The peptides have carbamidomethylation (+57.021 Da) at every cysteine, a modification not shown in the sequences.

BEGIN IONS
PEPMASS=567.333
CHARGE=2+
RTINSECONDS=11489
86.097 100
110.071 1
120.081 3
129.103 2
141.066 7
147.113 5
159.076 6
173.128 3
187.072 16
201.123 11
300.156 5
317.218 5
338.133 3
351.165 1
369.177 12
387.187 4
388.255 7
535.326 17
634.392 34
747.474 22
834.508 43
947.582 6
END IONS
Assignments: 86.097 Imm-L/I; 120.081 Imm-F; 129.103 y1-18; 147.113 y1; 159.076 a2; 173.128 int. LS-28; 187.072 b2; 201.123 int. LS; 300.156 b3; 317.218 y3; 369.177 b4-18; 387.187 b4; 388.255 y4; 535.326 y5; 634.392 y6; 747.474 y7; 834.508 y8
Interpretation: ADLSIVFAGIK
Assignment confidence: firm, 99%
Mods: none; Calculated monoisotopic mass: 1132.6492 Da; Share of listed intensity explained: 94%; Cleavages seen: 8 of 10; From protein: dihydrouracil dehydrogenase (NAD(+)) (pydA, Q88FQ0); Neutral mass: 1132.651 Da

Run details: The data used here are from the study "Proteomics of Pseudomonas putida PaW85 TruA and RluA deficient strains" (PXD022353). The sample material stems from Pseudomonas putida KT2440. Recorded for this sample: strain: PaW85 (KT2440 isogenic); material: whole cells; genotype: truA deletion; medium: M9 glucose + casamino acids; time: mid-log phase. Digestion: trypsin. The measurements were made on LTQ Orbitrap XL.